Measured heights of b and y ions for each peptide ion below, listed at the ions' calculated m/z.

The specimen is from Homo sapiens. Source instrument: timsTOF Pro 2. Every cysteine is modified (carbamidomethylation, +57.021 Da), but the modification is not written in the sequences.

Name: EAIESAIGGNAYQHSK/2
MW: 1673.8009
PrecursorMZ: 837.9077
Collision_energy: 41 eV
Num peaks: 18
234.145 72 y2
314.171 100 b3
371.204 58 y3
443.214 55 b4
499.262 57 y4
530.246 55 b5
601.283 9 b6
662.326 66 y5
714.367 43 b7
847.406 26 y7
904.427 79 y8
961.449 93 y9
1013.490 9 b11
1074.533 56 y10
1145.570 9 y11
1232.602 60 y12
1361.644 29 y13
1474.729 46 y14

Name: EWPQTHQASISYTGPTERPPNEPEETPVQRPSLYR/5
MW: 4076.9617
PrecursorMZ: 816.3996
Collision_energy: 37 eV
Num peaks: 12
413.182 38 b3
489.725 87 b8^2
533.241 100 b9^2
541.241 88 b4
608.844 67 y10^2
633.299 74 b11^2
786.412 46 y13^2
978.443 35 b8
1065.475 52 b9
1178.559 22 b10
1275.141 48 y22^2
1530.702 24 b27^2

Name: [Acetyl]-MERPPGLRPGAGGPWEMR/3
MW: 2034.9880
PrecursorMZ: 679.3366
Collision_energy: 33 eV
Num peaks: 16
306.159 46 y2
459.202 36 b3
490.261 35 b8^2
529.248 81 y10^2
659.838 100 b13^2
708.364 73 b14^2
718.334 29 y5
775.356 79 y6
789.404 51 y15^2
801.404 10 b15^2
832.377 53 y7
865.925 71 b16^2
867.454 70 y16^2
903.414 71 y8
960.436 21 y9
1057.488 43 y10

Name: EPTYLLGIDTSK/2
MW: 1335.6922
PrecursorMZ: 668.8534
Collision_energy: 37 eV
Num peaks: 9
335.193 27 y3
450.219 100 y4
563.304 31 y5
604.298 43 b5
620.325 30 y6
733.409 58 y7
846.493 24 y8
1009.556 13 y9
1110.604 24 y10

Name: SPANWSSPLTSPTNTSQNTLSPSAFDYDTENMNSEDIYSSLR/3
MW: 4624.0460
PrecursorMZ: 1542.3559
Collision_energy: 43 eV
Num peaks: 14
375.235 100 y3
462.267 48 y4
625.330 72 y5
643.283 28 b6
730.315 71 b7
738.414 84 y6
940.452 47 b9
1041.500 11 b10
1183.559 11 y10
1227.524 29 y21^2
1271.040 87 y22^2
1326.632 57 b13
1440.675 52 b14
1542.672 60 y27^2

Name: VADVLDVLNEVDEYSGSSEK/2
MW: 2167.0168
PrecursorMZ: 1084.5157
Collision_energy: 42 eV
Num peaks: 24
276.155 76 y2
363.187 84 y3
385.208 17 b4
450.219 19 y4
498.292 56 b5
507.241 63 y5
594.273 48 y6
613.319 56 b6
712.388 100 b7
757.336 39 y7
825.472 25 b8
886.379 10 y8
939.515 58 b9
1001.406 36 y9
1068.557 25 b10
1100.474 51 y10
1229.517 62 y11
1282.652 11 b12
1343.560 29 y12
1411.695 43 b13
1456.644 35 y13
1555.712 29 y14
1661.791 8 b15
1670.739 8 y15

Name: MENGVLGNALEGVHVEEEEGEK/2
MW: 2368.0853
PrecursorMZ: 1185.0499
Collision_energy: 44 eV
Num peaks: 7
644.307 29 b6
849.347 78 y7
1128.535 20 b11
1184.543 49 y10
1185.557 100 b12
1241.564 24 y11
1483.691 22 y13

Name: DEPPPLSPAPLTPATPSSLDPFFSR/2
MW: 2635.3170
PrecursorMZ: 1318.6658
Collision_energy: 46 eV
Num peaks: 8
409.219 100 y3
439.182 69 b4
653.341 60 y5
736.351 94 b7
904.441 83 b9
1114.578 44 b11
1215.626 14 b12
1421.706 13 y13

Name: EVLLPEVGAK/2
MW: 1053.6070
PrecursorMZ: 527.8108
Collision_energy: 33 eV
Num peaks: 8
374.240 65 y4
503.282 86 y5
552.339 100 b5
600.335 65 y6
681.382 52 b6
713.419 17 y7
780.450 49 b7
826.503 50 y8

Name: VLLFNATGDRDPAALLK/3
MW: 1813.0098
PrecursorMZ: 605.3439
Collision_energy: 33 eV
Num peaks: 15
260.197 34 y2
444.318 38 y4
528.296 72 y10^2
601.812 19 b11^2
612.408 64 y6
614.338 60 y12^2
671.360 16 y13^2
727.435 33 y7
744.894 89 y14^2
759.440 17 b7
801.436 100 y15^2
857.978 79 y16^2
883.536 38 y8
1227.669 27 y12
1341.712 42 y13

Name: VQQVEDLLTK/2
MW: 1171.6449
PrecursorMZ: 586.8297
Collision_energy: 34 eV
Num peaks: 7
248.160 100 y2
356.193 70 b3
474.329 55 y4
589.356 53 y5
718.398 50 y6
817.467 46 y7
945.525 70 y8

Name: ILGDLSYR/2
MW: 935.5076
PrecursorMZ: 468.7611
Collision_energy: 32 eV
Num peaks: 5
338.182 46 y2
538.298 61 y4
653.325 16 y5
710.347 49 y6
823.431 100 y7

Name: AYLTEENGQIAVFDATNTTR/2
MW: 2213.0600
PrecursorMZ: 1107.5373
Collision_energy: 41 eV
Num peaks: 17
348.192 100 b3
377.214 63 y3
449.239 60 b4
578.282 50 b5
592.305 86 y5
663.342 50 y6
707.325 81 b6
778.369 73 y7
821.368 43 b7
878.389 11 b8
925.437 54 y8
1006.448 23 b9
1024.506 68 y9
1095.543 32 y10
1119.532 61 b10
1190.569 18 b11
1289.637 34 b12